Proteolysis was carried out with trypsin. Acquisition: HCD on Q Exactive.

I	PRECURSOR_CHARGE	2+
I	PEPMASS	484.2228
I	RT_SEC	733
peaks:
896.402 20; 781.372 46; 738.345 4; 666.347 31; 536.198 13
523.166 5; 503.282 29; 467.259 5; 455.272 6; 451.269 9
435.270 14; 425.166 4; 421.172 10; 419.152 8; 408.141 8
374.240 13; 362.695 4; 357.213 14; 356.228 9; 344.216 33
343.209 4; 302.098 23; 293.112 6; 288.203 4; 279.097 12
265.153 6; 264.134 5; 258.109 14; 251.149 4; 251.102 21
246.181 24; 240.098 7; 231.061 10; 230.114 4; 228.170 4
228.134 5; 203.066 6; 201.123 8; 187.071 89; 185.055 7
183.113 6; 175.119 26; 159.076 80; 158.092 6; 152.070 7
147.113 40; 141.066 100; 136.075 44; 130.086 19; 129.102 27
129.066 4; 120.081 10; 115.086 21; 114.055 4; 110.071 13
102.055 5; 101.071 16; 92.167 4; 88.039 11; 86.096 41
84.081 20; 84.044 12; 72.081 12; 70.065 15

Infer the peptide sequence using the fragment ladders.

The neutral mass calculated from the precursor m/z 484.2228 and charge 2+ is 966.431 Da.

y series | from C-terminus | start H2O + H+ (19.018):
y1 147.113: +128.095 = K
y2 246.181: +99.068 = V
y3 374.240: +128.059 = Q
y4 503.282: +129.042 = E
y5 666.347: +163.065 = Y
y6 781.372: +115.025 = D
y7 896.402: +115.030 = D
Interval from the last y ion to the full peptide (MH+): 71.04 = A

We read the b series from the N-terminus, starting from a proton (1.007):
b? 187.071: +186.064 = a gap that fits W, or A + D, or E + G (order open)
b? 302.098: +115.027 = D

ADDYEQVK is the matched peptide, and its calculated mass is 966.429 Da.

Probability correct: 0.99
Assignments: 72.081 Imm-V; 84.044 Imm-E-H2O; 84.081 Imm-K-NH3; 88.039 Imm-D; 101.071 Imm-Q; 102.055 Imm-E; 129.102 y1-H2O; 130.086 y1-NH3; 136.075 Imm-Y; 147.113 y1; 159.076 a2; 187.071 b2; 203.066 internal DD-CO; 228.134 internal QV; 228.170 y2-H2O; 230.114 internal EQ-CO; 231.061 internal DD; 240.098 internal EQ-H2O; 246.181 y2; 251.102 internal DY-CO; 258.109 internal EQ; 279.097 internal DY; 293.112 internal YE; 302.098 b3; 356.228 y3-H2O; 357.213 y3-NH3; 374.240 y3; 408.141 internal DYE; 421.172 internal YEQ; 503.282 y4; 523.166 internal DDYE; 536.198 internal DYEQ; 666.347 y5; 781.372 y6; 896.402 y7